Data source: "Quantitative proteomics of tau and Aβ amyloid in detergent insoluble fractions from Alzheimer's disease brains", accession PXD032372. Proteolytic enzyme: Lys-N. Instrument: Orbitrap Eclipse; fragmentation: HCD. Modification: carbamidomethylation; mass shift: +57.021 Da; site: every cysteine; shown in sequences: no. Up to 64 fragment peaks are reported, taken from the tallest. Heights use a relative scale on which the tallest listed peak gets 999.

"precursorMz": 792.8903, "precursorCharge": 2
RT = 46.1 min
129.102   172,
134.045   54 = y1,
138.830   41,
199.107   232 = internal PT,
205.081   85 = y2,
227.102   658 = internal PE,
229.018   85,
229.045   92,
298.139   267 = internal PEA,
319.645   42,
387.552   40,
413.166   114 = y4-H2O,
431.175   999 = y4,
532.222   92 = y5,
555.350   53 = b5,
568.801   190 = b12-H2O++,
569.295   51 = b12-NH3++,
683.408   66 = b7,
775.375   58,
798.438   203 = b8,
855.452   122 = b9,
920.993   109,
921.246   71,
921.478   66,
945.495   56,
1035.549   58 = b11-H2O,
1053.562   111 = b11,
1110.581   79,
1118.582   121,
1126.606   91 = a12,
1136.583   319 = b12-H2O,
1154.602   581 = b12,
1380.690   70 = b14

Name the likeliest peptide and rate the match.
KIIAEGAN[+0.9840]GPTTPEAD [high, 99%]

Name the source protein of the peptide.
Glutamate dehydrogenase 2, mitochondrial (GLUD2, P49448), residues 399 to 414; number of other genes with the same peptide: 1.

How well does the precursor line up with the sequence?
The calculated m/z comes out at 792.8912, for an error of -1.2 ppm.

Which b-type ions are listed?
b5, b7, b8, b9, b11, b12 and b14.

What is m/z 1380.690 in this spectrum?
m/z 1380.690 is labelled b14, which refers to the first 14 residues (KIIAEGANGPTTPE), charge 1+.